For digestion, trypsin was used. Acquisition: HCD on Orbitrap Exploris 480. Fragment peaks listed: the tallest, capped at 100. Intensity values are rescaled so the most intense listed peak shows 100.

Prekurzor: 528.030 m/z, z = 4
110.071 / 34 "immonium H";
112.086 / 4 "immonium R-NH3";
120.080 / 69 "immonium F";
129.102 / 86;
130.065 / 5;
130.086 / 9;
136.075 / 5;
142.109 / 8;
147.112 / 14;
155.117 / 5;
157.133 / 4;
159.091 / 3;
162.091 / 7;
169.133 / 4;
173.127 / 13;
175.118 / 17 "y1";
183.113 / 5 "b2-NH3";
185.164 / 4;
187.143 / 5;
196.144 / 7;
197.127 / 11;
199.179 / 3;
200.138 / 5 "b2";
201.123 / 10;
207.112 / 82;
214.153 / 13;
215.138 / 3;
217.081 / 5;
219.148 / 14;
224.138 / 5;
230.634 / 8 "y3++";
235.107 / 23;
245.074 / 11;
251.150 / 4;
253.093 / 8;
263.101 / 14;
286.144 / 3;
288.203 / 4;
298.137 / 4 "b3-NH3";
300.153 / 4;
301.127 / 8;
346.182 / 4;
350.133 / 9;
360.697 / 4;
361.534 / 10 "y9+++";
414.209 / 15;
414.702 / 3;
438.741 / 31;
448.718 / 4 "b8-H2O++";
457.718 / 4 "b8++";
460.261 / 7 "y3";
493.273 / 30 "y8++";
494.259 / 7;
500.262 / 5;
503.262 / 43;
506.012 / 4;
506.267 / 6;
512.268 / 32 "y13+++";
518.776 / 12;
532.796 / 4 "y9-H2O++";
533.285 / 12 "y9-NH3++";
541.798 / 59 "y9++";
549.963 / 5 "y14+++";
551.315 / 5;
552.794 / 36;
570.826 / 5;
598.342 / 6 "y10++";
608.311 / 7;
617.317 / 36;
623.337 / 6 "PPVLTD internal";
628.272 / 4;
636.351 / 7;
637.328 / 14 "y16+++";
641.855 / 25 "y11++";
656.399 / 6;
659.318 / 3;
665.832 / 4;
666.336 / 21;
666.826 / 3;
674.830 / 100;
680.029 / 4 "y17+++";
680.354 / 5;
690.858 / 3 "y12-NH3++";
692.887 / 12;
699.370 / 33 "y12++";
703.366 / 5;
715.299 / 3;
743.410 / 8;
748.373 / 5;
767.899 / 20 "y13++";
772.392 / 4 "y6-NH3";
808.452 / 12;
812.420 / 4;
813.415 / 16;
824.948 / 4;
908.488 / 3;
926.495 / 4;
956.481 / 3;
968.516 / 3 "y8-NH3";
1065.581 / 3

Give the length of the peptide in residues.
18 residues long.

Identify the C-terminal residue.
It is arginine (R).

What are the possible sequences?
AKDFIHDSLPPVLTDRER
How sure: 99%
Alternative assignments: nothing close